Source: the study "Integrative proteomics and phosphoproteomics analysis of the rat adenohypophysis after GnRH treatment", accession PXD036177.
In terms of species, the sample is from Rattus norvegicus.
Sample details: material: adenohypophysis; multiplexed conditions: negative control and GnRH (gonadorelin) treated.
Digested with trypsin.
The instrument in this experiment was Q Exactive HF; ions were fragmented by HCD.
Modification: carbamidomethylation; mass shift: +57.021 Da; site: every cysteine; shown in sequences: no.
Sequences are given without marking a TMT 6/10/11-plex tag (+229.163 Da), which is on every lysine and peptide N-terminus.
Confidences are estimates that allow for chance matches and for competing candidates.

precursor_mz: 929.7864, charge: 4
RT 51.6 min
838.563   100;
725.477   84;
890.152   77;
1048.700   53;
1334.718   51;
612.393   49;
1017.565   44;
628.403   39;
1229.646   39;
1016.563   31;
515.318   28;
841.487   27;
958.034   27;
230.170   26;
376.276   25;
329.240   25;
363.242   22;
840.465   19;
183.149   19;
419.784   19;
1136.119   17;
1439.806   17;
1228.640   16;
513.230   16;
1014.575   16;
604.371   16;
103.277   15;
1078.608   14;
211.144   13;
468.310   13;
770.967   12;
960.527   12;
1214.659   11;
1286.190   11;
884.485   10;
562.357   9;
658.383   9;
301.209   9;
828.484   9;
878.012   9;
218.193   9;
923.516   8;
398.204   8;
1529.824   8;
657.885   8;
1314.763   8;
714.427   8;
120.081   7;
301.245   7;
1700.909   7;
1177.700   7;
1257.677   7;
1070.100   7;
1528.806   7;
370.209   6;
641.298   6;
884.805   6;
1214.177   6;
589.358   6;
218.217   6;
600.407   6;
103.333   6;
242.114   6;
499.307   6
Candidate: APTIILPLPGSGVDQLCVDILHSEKPMK
Match confidence: very high, 99%
Formula: C159[13C]12H286N37[15N]3O46S2
Theoretical neutral mass: 3715.1025 Da
Mass error: +3.8 ppm
Cleavages seen: 20 of 27
Species: Rattus norvegicus
Precursor neutral mass: 3715.116 Da
Residues whose order the peaks leave open: P2-T3, P7-L8, S11-V13, S23-K25, P26-M27
What each peak is: internal-LP-CO at 183.149, internal-LP at 211.144, intact tag at 230.170, internal-PGS at 242.114, b1 at 301.209, y1 at 376.276, internal-PGSGV at 398.204, b3 at 499.307, internal-PGSGVD at 513.230, y6++ at 589.358, y3 at 604.371, b4 at 612.393, y7++ at 657.885, y7++ 13C at 658.383, y8++ at 714.427, b5 at 725.477, y9++ at 770.967, y10++ at 828.484, b6 at 838.563, y11++ at 878.012, y20+++ at 890.152, y12++ at 958.034, y13++ at 1014.575, b8 at 1048.700, y14-NH3++ at 1070.100, y14++ at 1078.608, y15++ at 1136.119, y6 at 1177.700, y18++ at 1257.677, y19++ at 1286.190, y7 at 1314.763, y20++ at 1334.718